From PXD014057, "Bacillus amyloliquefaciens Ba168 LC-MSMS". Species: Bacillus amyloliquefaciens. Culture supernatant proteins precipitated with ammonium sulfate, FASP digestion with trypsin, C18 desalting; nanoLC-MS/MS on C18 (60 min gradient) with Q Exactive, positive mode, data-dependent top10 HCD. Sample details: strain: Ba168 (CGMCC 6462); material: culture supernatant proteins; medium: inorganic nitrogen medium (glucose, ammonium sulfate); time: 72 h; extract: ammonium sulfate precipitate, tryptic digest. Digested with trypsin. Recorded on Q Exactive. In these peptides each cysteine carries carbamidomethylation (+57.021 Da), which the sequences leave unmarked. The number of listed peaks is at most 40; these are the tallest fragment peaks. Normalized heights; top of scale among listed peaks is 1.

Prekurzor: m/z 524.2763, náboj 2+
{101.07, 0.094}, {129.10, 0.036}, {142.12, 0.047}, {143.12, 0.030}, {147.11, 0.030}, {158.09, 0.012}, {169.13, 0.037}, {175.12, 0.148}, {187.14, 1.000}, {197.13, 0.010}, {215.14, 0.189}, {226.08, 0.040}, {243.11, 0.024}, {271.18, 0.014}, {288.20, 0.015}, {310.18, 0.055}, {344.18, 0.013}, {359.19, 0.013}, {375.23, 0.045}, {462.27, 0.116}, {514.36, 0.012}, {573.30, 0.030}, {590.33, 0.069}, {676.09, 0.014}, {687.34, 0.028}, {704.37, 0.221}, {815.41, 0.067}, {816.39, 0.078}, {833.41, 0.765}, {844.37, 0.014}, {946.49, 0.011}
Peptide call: TIENQSSIR, 99%
Mods: none
Molecular formula: C42H74N14O17
Theoretical neutral mass: 1046.5356 Da
Mass error: +2.3 ppm
Explained intensity: 90%
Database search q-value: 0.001
Observed mass: 1046.538 Da
Peptide ends: one end was not made by the enzyme
Order not shown by the fragments: none
Explained peaks: imm. Q at 101.07; y(1)-NH3 at 158.09; y(1) at 175.12; a(2) at 187.14; b(2)-H2O at 197.13; b(2) at 215.14; NQ internal at 243.11; y(2)-NH3 at 271.18; y(2) at 288.20; y(3) at 375.23; y(4) at 462.27; y(5)-NH3 at 573.30; y(5) at 590.33; y(6)-NH3 at 687.34; y(6) at 704.37; y(7)-H2O at 815.41; y(7)-NH3 at 816.39; y(7) at 833.41; y(8) at 946.49